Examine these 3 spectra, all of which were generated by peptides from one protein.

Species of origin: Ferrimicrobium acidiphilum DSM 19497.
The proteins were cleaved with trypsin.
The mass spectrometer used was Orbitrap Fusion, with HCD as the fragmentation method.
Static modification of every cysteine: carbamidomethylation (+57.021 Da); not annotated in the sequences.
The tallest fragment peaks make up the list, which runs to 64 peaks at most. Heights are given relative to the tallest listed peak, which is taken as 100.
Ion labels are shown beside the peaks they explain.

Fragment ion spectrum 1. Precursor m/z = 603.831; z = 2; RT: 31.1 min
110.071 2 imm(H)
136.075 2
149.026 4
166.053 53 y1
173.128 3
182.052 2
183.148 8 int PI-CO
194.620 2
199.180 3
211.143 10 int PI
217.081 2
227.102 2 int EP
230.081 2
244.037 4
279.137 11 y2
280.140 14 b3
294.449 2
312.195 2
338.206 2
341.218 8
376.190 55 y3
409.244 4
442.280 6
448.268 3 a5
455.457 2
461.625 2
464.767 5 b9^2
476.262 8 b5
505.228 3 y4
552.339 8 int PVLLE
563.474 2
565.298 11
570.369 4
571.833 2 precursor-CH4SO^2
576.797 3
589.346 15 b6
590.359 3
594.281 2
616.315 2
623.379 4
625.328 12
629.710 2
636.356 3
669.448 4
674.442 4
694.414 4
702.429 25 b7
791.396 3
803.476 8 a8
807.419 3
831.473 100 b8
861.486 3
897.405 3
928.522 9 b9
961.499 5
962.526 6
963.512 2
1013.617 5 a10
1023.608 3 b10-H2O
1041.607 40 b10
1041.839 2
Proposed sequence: AAHPVLLEPIM(ox)
Match confidence: 0.99

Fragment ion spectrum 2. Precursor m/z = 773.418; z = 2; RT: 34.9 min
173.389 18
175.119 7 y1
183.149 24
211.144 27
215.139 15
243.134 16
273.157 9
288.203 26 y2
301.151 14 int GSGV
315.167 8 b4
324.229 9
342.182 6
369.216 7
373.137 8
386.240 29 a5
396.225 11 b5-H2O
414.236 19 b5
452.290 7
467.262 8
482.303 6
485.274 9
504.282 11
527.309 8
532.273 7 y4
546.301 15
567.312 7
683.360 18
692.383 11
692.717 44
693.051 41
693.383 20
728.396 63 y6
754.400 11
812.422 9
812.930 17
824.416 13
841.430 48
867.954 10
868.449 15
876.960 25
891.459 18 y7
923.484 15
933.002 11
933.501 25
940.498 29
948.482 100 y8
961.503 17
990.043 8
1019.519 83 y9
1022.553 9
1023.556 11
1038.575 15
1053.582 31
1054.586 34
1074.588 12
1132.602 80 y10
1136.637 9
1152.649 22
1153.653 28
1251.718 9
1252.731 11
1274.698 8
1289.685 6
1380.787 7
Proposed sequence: LGSGVLAGYPVEDLR
Match confidence: 0.99

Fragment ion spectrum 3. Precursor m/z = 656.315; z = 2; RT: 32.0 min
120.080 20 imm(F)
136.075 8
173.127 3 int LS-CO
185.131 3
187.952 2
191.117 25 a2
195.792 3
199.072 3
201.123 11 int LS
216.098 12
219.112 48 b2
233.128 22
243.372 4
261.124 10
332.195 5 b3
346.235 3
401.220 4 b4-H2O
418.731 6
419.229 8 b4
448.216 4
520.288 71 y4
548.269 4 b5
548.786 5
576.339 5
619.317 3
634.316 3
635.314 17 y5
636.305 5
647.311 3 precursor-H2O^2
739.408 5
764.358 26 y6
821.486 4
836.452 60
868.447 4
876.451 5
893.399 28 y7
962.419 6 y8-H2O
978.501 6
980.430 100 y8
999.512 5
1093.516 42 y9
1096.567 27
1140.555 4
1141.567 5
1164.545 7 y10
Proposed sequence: FALSEEDPTFR
Match confidence: 0.99

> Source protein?
Elongation factor G (fusA2, A0A0D8FXL9).

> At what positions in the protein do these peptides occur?
FALSEEDPTFR (429-439), LGSGVLAGYPVEDLR (551-565), AAHPVLLEPIM (597-607).

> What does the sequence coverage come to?
Together they cover 37 out of 695 residues (5%).